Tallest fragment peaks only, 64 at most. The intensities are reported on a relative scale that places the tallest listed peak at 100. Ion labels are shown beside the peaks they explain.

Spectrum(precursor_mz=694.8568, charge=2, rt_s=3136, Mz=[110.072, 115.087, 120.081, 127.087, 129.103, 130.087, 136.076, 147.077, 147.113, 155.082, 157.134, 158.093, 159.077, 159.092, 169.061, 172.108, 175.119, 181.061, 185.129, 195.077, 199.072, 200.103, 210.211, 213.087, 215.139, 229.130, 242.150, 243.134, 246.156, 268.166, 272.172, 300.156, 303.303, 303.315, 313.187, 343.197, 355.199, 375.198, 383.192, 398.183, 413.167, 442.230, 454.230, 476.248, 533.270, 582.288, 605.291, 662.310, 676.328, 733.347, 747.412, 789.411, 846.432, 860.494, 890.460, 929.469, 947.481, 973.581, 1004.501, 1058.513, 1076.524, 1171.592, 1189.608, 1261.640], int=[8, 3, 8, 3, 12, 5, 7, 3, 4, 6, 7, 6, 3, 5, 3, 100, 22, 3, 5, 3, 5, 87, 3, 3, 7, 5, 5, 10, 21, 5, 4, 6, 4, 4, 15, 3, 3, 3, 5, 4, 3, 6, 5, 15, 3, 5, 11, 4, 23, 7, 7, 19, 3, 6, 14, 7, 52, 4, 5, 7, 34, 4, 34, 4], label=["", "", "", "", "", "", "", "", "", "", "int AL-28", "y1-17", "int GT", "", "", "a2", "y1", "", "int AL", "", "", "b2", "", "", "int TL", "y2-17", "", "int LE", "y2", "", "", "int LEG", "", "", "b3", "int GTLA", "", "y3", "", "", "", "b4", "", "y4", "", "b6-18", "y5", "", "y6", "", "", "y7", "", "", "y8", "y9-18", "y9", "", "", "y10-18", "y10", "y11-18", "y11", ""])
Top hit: (cam)-AALEGTLAETEAR
Confidence: moderate, 70%
Also possible: another sequence or form (very weak, 30%)
Observed mass: 1387.699 Da

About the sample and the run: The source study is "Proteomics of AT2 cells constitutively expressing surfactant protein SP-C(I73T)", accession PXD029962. This one is from Mus musculus. Recorded for this sample: strain: C57BL/6J; material: isolated lung alveolar type 2 cells; genotype: wild type (WT/CreERT). The sample was digested using trypsin. MS instrument: Q Exactive HF | fragmentation: HCD.